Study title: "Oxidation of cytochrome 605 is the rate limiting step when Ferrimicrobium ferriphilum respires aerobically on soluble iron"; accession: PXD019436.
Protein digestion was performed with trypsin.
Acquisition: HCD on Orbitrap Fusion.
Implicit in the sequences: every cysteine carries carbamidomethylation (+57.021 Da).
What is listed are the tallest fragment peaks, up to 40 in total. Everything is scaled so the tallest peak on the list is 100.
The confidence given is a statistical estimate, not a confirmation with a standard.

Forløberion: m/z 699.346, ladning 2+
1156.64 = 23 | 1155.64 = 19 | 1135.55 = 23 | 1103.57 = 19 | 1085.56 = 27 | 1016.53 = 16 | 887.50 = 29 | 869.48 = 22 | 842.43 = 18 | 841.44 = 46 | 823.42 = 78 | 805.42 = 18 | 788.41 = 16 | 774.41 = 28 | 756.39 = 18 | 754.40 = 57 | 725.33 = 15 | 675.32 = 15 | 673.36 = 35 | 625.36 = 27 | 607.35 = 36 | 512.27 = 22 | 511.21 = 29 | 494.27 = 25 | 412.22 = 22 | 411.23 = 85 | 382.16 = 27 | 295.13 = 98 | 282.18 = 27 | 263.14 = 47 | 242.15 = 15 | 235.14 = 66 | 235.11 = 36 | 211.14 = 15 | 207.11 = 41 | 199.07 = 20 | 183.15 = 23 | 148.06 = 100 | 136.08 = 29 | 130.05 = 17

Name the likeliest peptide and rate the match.
YVPIAETIESFE
Confidence in the match: 99%
Not ruled out: -

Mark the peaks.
{"148.06": "y1", "295.13": "y2", "382.16": "y3", "511.21": "y4", "725.33": "y6", "1135.55": "y10", "263.14": "b2", "673.36": "b6", "774.41": "b7", "887.50": "b8", "1016.53": "b9", "1103.57": "b10", "130.05": "y1-H2O", "756.39": "b7-H2O", "869.48": "b8-H2O", "1085.56": "b10-H2O", "235.14": "a2", "183.15": "int(PI-CO)", "207.11": "int(SF-CO)", "211.14": "int(PI)", "235.11": "int(SF)", "282.18": "int(PIA)", "411.23": "int(PIAE)", "512.27": "int(PIAET)", "625.36": "int(PIAETI)", "136.08": "immonium Y"}

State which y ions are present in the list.
y1, y2, y3, y4, y6 and y10.

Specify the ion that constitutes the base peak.
m/z 148.06 = y1; the last residue (E), charge 1+.